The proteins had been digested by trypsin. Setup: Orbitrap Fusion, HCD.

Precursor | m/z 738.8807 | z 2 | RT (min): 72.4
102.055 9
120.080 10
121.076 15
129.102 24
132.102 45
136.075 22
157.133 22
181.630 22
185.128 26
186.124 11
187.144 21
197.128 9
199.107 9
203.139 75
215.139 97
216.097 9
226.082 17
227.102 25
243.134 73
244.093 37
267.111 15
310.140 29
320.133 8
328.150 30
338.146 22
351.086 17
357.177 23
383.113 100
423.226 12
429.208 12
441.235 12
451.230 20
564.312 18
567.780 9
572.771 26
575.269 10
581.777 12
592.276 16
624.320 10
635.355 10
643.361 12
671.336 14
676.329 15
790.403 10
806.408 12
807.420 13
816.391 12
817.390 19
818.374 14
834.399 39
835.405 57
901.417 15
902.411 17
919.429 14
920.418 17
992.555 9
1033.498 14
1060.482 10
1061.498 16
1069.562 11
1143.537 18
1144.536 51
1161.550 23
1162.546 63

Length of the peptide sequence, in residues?
13 residues long.

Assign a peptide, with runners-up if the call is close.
{"LENEGKYPETIAL": "confident"}

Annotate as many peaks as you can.
102.06 → imm E
132.10 → y1
136.08 → imm Y
185.13 → y2-H2O
203.14 → y2
215.14 → a2
243.13 → b2
310.14 → int(PET-H2O)
328.15 → int(PET)
357.18 → b3
429.21 → int(NEGK)
441.24 → int(PETI)
643.36 → y6
671.34 → b6
806.41 → a7
816.39 → b7-H2O
834.40 → b7
1143.54 → b10-H2O
1161.55 → b10

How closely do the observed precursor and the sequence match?
The computed m/z is 738.8827; the error is therefore -2.7 ppm.